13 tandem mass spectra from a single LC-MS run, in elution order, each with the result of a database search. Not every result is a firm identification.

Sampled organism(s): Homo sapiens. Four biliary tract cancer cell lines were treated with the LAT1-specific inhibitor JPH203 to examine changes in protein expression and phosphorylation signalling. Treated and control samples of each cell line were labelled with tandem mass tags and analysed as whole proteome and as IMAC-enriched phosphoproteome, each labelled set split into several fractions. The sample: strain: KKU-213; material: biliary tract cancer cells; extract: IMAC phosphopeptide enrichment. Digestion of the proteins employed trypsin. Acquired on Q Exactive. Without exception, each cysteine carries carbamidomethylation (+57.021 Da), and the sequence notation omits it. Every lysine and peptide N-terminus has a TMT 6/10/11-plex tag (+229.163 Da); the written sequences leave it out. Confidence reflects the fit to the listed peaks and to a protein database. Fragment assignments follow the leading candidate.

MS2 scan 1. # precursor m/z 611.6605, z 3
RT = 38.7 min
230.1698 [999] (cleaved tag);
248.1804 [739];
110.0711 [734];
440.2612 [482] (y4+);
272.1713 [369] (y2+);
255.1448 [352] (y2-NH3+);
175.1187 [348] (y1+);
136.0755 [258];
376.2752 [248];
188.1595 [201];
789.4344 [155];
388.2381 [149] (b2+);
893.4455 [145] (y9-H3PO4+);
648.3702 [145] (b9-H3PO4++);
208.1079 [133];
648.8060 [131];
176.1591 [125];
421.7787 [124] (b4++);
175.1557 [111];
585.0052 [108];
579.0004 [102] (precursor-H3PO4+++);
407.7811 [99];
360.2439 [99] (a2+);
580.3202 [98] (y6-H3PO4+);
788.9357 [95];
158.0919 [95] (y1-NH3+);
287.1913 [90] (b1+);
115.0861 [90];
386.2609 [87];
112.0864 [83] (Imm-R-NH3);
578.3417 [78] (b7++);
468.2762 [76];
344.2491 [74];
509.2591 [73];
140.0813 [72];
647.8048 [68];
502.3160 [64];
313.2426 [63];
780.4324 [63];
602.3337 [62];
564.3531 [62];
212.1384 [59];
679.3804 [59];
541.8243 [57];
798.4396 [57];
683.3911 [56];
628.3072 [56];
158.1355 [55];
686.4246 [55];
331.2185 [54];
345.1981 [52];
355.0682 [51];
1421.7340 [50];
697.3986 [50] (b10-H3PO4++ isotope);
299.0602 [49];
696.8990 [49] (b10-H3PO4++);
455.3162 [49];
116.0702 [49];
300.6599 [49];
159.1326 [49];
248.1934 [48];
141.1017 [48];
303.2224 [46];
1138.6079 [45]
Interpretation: GTPKPSEGT[+79.9663]PAPR
Confidence: 99%
Chemical formula: C71[13C]8H132N19[15N]2O26P
Residues whose order the peaks leave open: P3-K4, P5-E7, G8-T9, P10-A11

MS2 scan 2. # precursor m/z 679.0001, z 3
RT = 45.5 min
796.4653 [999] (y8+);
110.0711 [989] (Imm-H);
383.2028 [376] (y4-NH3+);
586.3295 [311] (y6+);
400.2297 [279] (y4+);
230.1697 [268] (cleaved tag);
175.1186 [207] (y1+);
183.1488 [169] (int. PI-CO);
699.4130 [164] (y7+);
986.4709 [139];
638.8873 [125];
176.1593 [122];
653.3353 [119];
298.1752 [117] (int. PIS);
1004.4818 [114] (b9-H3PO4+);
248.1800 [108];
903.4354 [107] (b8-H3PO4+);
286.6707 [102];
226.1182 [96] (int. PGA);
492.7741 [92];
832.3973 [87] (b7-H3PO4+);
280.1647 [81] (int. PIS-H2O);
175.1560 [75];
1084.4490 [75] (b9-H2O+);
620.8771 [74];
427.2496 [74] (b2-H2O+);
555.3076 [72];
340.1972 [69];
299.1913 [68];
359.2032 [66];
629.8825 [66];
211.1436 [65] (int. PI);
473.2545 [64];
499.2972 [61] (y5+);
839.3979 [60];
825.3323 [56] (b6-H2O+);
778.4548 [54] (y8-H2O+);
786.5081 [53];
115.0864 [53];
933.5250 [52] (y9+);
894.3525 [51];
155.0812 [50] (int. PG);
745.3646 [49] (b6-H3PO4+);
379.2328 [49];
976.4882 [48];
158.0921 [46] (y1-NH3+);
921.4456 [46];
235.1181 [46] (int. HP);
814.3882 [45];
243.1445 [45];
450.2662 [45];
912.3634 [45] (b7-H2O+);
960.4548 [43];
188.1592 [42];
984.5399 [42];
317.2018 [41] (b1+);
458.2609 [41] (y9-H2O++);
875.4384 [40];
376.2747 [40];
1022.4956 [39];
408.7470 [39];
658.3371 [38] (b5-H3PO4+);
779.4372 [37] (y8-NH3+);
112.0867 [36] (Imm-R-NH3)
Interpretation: SQS[+79.9663]SGSSATHPISVPGAR
Confidence: 55%
Also possible: SQSS[+79.9663]GSSATHPISVPGAR (30%); S[+79.9663]QSSGSSATHPISVPGAR (10%)
The fragments leave the site open.

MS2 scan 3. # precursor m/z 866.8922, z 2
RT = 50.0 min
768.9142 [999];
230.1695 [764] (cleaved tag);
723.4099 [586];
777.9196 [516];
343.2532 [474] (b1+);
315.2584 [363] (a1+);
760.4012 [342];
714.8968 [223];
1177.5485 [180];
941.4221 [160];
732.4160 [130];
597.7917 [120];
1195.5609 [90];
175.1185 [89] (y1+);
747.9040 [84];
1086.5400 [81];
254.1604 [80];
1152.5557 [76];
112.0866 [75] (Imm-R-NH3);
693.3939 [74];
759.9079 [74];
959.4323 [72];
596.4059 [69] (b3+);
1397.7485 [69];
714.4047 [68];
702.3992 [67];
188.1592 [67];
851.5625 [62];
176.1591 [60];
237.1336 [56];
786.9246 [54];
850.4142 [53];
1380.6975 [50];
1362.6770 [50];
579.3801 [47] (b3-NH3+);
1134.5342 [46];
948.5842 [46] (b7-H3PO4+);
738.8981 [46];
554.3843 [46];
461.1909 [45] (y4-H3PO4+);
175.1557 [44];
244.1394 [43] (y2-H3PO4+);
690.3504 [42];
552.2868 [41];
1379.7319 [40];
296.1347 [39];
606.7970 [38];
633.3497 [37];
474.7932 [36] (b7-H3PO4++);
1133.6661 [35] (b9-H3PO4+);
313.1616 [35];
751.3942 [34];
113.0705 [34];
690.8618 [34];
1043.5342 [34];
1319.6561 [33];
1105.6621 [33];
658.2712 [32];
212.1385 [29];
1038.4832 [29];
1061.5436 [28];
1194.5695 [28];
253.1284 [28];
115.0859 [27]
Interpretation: IPRPSVS[+79.9663]QGCS[+79.9663]R
Confidence: 55%
Also possible: IPRPS[+79.9663]VSQGCS[+79.9663]R (45%)
The fragments leave the site open.

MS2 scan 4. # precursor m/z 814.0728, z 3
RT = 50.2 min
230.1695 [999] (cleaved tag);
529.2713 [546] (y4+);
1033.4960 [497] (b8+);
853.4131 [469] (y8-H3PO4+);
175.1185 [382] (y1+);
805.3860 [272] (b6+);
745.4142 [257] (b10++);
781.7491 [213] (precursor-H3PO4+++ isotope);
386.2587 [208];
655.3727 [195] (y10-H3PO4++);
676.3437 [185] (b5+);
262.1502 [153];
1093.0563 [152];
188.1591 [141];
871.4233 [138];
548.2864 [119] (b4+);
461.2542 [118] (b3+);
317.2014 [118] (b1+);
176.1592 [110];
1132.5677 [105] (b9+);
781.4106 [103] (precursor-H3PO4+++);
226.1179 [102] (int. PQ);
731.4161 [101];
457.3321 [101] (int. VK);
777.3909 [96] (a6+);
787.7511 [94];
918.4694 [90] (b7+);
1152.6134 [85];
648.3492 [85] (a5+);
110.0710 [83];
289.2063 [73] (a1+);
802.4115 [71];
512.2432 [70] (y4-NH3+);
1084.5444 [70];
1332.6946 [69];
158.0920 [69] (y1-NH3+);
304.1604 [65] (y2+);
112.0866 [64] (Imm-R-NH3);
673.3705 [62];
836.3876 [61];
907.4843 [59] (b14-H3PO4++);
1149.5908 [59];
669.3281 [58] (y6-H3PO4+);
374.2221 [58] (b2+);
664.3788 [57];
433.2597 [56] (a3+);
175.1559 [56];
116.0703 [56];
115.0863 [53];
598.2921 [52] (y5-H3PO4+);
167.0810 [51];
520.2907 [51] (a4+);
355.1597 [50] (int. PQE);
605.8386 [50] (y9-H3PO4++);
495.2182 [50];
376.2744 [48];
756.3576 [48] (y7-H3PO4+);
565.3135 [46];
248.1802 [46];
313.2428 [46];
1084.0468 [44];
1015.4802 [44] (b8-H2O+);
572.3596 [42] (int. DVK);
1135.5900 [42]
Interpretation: SGSSQELDVKPSAS[+79.9663]PQER
Confidence: 99%
Chemical formula: C93[13C]8H169N26[15N]2O39P
Residues whose order the peaks leave open: P11-S14, P15-Q16

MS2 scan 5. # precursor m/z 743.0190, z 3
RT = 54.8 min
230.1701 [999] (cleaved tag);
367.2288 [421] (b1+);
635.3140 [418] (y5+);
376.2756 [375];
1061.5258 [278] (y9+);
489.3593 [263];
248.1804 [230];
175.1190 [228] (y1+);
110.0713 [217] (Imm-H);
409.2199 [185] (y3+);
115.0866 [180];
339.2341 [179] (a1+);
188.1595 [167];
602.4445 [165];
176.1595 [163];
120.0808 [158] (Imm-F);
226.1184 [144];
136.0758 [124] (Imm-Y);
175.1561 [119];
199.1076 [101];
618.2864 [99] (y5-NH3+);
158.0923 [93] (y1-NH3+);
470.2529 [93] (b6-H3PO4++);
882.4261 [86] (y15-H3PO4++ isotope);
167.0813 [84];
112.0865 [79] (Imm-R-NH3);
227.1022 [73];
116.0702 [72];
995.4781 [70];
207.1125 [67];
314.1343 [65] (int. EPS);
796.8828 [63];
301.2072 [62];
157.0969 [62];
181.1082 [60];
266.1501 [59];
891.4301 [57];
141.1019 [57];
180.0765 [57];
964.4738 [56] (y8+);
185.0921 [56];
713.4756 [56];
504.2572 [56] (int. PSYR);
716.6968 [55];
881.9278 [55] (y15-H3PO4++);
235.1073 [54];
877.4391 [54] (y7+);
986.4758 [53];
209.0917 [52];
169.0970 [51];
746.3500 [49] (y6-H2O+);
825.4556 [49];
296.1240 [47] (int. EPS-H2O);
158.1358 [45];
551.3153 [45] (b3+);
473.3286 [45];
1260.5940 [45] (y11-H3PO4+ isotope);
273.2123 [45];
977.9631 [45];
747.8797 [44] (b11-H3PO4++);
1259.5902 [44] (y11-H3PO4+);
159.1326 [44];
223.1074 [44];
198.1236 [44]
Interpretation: HPSYRS[+79.9663]EPSLEPESFR
Confidence: 90%
Also possible: HPS[+79.9663]YRSEPSLEPESFR (5%)
The fragments leave the site open.
Chemical formula: C92[13C]4H145N25[15N]O33P
Residues whose order the peaks leave open: P2-S3, Y4-E7, L10-E11, P12-E13, S14-F15

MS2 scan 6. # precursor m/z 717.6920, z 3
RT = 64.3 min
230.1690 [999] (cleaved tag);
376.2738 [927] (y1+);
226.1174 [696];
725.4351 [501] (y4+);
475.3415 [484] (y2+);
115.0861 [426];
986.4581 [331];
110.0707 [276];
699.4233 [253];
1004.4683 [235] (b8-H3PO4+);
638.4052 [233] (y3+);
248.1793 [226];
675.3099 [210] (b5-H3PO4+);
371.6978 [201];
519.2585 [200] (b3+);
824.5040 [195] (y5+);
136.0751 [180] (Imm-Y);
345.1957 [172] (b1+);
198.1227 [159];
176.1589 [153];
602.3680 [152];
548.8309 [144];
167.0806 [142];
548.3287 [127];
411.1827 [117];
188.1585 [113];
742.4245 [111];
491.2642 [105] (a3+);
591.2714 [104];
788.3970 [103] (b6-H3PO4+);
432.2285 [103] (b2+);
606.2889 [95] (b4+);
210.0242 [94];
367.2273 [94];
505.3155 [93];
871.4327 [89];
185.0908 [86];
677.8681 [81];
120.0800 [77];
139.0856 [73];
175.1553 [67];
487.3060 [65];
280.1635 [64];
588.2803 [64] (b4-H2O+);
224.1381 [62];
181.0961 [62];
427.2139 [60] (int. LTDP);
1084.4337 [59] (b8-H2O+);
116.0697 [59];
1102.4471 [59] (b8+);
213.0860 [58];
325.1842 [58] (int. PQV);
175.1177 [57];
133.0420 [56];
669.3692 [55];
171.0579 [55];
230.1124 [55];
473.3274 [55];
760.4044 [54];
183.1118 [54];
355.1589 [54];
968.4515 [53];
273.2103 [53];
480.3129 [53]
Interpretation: DSSSS[+79.9663]LTDPQVSYVK
Confidence: 80%
Also possible: DSSSSLT[+79.9663]DPQVSYVK (10%); DSSS[+79.9663]SLTDPQVSYVK (10%)
The fragments leave the site open.

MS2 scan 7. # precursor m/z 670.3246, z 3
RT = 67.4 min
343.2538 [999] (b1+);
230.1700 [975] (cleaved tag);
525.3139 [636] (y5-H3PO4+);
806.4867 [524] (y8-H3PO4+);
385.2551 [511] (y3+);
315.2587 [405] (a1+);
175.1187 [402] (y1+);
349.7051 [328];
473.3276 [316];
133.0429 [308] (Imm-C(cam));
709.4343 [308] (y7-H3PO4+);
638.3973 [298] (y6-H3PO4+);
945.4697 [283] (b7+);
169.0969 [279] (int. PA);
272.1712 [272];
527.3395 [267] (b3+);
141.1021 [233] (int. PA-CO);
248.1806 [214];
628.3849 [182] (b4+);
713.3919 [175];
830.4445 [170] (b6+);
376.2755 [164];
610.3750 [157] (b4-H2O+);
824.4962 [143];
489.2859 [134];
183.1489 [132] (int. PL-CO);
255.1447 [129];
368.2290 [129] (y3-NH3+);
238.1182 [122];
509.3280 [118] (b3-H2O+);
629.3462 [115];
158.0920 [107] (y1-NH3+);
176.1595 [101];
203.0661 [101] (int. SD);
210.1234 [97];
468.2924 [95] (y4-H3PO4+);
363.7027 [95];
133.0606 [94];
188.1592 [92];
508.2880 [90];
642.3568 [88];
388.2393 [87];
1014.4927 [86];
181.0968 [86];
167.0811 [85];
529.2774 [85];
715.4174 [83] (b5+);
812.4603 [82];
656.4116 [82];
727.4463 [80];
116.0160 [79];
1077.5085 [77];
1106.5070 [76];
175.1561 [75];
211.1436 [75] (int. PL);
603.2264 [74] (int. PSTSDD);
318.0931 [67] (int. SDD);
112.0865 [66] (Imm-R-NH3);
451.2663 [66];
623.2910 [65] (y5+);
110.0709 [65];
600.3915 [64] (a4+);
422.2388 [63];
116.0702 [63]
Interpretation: LPSTSDDCPAIGT[+79.9663]PLR
Confidence: 99%
Chemical formula: C79[13C]4H139N21[15N]O31PS
Residues whose order the peaks leave open: P2-S3, C8-I11, G12-T13, P14-L15

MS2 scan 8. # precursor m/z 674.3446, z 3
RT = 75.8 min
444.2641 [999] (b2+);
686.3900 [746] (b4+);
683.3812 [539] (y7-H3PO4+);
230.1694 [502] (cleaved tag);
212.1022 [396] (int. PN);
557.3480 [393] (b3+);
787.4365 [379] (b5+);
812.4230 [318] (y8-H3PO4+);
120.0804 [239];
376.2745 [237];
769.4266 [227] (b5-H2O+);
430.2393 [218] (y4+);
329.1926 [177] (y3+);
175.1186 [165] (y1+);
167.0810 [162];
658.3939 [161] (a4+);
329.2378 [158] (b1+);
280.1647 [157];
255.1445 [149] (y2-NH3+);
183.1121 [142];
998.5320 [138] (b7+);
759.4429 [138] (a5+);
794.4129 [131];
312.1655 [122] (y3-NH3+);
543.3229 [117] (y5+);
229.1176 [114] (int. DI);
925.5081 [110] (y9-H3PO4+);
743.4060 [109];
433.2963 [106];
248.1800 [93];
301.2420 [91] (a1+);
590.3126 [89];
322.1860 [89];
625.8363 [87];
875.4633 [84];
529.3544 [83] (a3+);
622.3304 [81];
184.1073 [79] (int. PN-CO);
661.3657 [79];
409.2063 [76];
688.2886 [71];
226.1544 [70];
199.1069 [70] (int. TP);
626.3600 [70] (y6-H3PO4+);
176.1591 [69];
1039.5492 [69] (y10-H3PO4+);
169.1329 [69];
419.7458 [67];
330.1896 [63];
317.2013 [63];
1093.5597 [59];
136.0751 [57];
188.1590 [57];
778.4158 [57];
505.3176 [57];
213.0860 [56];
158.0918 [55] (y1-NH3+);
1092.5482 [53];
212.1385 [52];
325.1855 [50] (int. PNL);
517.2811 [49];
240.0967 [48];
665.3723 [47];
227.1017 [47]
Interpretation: VDIETPNLEGT[+79.9663]LTGPR
Confidence: 99%
Chemical formula: C81[13C]4H143N21[15N]O32P
Residues whose order the peaks leave open: P6-N7, L8-T11, G14-P15

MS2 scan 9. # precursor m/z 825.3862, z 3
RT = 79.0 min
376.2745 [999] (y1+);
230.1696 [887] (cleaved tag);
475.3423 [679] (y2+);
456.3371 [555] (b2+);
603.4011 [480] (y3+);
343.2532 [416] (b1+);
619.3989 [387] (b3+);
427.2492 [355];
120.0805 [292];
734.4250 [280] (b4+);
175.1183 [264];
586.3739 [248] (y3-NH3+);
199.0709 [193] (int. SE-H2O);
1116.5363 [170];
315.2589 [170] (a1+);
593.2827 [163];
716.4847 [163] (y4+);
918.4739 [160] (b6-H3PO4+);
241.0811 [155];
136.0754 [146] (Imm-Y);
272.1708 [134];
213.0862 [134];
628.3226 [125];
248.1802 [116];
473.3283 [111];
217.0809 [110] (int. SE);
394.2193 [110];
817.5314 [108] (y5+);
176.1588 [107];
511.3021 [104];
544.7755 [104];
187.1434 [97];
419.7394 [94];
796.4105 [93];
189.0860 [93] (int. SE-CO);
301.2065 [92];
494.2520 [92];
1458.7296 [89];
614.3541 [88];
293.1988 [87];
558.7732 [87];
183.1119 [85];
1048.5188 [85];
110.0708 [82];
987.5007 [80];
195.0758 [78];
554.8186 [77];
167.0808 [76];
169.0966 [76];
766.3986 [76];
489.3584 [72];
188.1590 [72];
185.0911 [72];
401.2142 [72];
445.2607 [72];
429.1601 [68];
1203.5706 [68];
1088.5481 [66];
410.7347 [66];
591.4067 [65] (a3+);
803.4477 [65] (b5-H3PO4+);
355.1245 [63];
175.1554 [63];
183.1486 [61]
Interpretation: IIYDS[+79.9663]DSES[+79.9663]EETLQVK
Confidence: 45%
Also possible: IIYDS[+79.9663]DS[+79.9663]ESEETLQVK (45%); IIYDSDS[+79.9663]ES[+79.9663]EETLQVK (5%)
The fragments leave the site open.

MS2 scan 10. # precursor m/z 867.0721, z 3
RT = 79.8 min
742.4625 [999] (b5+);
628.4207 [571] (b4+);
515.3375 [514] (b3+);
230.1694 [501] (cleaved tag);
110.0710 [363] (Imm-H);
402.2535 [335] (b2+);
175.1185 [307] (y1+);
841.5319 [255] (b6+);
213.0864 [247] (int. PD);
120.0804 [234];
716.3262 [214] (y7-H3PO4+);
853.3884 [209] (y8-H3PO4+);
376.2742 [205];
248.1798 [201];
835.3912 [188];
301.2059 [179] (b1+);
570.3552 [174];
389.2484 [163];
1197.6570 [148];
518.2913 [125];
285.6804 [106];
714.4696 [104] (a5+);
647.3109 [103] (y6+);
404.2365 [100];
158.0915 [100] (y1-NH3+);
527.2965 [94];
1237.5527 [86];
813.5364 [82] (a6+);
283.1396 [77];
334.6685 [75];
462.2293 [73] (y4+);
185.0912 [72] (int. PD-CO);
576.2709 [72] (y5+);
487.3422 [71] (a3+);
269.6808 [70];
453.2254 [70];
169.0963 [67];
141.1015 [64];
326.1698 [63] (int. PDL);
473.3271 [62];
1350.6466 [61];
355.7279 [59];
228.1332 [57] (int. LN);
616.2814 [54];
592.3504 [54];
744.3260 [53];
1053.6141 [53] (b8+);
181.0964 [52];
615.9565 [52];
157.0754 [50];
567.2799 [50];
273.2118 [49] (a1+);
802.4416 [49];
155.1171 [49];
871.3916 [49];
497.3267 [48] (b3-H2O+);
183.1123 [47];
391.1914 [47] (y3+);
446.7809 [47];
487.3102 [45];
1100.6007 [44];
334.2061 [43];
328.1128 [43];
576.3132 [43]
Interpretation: ATLLNVPDLSDS[+79.9663]IHS[+79.9663]ANASER
Confidence: 80%
Also possible: ATLLNVPDLS[+79.9663]DSIHS[+79.9663]ANASER (15%)
The fragments leave the site open.

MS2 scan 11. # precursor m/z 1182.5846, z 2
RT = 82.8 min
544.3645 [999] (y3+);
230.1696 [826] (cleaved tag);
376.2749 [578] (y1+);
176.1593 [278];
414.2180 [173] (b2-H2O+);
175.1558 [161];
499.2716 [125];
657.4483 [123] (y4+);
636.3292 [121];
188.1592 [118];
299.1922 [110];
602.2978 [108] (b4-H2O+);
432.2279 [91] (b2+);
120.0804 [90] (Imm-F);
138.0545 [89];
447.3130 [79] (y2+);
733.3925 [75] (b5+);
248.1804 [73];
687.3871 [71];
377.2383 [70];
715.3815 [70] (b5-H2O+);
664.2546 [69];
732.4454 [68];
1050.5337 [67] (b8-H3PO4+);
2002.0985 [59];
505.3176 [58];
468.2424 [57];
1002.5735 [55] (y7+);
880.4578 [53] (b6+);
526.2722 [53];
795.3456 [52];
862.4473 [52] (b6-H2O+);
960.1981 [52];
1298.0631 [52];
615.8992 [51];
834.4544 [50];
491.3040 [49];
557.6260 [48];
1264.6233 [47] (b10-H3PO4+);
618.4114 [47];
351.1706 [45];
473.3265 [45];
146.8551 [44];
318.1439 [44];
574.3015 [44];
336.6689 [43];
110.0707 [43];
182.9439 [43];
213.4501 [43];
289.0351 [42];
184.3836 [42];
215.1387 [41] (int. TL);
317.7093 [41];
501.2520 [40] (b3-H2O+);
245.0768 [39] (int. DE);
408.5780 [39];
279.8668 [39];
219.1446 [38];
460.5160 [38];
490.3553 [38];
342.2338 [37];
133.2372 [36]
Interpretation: SDSTLFS[+79.9663]TVDTDEIPAK
Confidence: 40%
Also possible: SDSTLFST[+79.9663]VDTDEIPAK (30%); SDS[+79.9663]TLFSTVDTDEIPAK (15%); S[+79.9663]DSTLFSTVDTDEIPAK (15%)
The fragments leave the site open.

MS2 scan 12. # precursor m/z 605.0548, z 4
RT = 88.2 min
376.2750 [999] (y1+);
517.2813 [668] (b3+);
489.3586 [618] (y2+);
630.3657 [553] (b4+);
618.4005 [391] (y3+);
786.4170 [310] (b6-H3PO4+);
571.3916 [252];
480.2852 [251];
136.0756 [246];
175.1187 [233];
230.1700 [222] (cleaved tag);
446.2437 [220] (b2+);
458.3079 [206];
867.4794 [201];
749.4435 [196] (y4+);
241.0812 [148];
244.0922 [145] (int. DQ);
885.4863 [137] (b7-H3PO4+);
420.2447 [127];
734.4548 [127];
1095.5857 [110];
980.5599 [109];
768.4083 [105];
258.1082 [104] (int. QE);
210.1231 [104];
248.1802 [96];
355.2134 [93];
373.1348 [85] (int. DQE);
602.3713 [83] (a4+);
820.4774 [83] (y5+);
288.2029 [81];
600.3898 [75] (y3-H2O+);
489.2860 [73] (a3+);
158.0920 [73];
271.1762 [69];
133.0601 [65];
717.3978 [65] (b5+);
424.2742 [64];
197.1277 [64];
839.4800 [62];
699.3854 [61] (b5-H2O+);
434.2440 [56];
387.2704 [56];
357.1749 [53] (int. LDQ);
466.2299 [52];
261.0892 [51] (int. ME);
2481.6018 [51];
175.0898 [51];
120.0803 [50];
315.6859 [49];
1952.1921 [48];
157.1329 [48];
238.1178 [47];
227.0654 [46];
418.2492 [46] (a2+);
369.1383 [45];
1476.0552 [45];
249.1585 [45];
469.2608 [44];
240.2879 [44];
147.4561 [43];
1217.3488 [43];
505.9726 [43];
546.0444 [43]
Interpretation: SEALSS[+79.9663]VLDQEEAMEIK
Confidence: 95%
Chemical formula: C94[13C]8H172N21[15N]2O39PS
Residues whose order the peaks leave open: S1-E2, S6-E12

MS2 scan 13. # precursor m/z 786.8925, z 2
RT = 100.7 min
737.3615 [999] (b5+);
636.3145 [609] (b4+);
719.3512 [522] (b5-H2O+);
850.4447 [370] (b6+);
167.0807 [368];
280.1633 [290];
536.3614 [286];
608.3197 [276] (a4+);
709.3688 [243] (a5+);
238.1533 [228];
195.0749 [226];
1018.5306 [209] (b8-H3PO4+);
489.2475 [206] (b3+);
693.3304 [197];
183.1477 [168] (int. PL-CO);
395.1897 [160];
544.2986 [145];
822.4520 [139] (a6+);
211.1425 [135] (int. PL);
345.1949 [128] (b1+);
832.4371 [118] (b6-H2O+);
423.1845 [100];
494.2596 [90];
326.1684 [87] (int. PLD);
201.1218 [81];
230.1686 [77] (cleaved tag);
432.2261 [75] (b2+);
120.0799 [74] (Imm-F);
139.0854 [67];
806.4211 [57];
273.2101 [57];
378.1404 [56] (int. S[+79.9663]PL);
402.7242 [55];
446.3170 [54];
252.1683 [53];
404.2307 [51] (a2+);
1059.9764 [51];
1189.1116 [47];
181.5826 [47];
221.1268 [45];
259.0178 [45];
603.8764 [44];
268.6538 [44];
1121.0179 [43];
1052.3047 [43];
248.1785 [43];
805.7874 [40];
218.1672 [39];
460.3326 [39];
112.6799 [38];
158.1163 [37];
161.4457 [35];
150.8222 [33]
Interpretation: DSGFTIVS[+79.9663]PLDI
Confidence: 99%
Chemical formula: C65[13C]4H111N13[15N]O25P
Residues whose order the peaks leave open: V7-I12